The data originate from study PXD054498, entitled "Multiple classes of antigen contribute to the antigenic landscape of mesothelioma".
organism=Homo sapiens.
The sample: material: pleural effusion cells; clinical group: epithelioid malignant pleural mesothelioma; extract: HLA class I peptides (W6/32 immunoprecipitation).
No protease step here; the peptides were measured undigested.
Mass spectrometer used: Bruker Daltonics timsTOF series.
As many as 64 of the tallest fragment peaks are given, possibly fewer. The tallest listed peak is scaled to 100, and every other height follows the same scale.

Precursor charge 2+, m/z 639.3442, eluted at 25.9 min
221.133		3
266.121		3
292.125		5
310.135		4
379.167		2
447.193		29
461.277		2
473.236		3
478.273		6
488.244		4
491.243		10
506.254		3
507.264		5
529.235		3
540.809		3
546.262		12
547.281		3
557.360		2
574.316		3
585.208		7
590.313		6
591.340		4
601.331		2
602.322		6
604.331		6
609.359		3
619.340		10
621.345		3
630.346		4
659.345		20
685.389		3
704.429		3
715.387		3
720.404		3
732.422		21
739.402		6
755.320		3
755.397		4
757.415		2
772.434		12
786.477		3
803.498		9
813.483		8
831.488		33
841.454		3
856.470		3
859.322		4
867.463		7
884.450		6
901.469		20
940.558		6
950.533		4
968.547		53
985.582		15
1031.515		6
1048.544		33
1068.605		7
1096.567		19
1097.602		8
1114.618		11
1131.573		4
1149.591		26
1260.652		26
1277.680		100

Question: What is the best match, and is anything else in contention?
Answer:
- KTFEIIVHQY 99%

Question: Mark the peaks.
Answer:
- y2 +QY, 310.14
- y3 +H, 447.19
- y4 +V, 546.26
- y5 +I, 659.35
- y6 +I, 772.43
- y7 +E, 901.47
- y8 +F, 1048.54
- y9 +T, 1149.59
- b4, 506.25
- b5 +I, 619.34
- b6 +I, 732.42
- b7 +V, 831.49
- b8 +H, 968.55
- y2-H2O, 292.13
- y4-NH3, 529.24
- y6-NH3, 755.40
- y7-NH3, 884.45
- y8-NH3, 1031.52
- y9-H2O, 1131.57
- b4-H2O, 488.24
- b5-H2O, 601.33
- b6-NH3, 715.39
- b7-H2O, 813.48
- b8-H2O, 950.53
- a5, 591.34
- a6, 704.43
- a7, 803.50
- a8, 940.56
- prec, 1277.68
- internal HQ, 266.12
- internal IVHQ, 478.27
- internal TFEI, 491.24

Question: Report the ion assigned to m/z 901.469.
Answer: The peak at m/z 901.469 is assigned to y7, which represents the last 7 residues (EIIVHQY), charge 1+.

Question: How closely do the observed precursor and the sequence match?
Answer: The calculated m/z is 639.3481, so the error is -6.0 ppm.

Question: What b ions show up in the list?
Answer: b4, b5, b6, b7 and b8.

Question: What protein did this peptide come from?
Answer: Interferon-induced GTP-binding protein Mx2 (MX2, P20592), residues 499 to 508.